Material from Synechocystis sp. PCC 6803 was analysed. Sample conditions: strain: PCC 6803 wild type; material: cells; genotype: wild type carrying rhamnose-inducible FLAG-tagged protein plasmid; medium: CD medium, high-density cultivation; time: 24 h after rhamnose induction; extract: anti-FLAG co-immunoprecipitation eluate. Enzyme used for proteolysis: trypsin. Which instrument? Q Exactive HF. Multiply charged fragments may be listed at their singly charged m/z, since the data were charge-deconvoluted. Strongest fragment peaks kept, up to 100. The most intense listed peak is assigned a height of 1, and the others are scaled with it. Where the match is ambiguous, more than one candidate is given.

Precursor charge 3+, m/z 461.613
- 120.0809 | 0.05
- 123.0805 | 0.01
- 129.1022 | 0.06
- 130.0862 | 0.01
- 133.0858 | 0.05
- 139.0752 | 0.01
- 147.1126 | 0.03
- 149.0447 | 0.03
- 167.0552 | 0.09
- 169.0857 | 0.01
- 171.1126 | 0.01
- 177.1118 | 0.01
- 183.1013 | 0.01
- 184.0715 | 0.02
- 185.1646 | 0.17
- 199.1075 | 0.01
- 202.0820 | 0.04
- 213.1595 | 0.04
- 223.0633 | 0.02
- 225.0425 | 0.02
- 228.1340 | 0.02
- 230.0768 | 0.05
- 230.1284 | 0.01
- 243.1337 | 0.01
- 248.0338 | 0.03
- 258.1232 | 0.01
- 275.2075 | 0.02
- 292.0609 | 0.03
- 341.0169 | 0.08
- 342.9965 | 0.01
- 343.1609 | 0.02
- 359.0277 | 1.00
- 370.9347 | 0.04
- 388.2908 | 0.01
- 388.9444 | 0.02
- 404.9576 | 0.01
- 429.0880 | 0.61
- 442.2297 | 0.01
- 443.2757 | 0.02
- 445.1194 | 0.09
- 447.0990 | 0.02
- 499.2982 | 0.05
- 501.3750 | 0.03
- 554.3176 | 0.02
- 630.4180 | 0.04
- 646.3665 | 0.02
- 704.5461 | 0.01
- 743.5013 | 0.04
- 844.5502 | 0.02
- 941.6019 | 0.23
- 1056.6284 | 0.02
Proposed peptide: VLNDPTLELLKK (prob. 99%)
Monoisotopic mass: 1381.8181 Da | Explained intensity: 23% | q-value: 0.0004 | Protein match: Delta-aminolevulinic acid dehydratase (hemB, P77969) | Organism: Synechocystis sp. | Precursor neutral mass: 1381.817 Da | Order not shown by the fragments: V1-L2
Ions assigned: y1-H2O 129.1022, y1-NH3 130.0862, y1 147.1126, a2 185.1646, b2 213.1595, y2 275.2075, int. LND 343.1609, y3 388.2908, b4 442.2297, y4 501.3750, int. PTLEL 554.3176, y5 630.4180, y6 743.5013, y7 844.5502, y8 941.6019, y9 1056.6284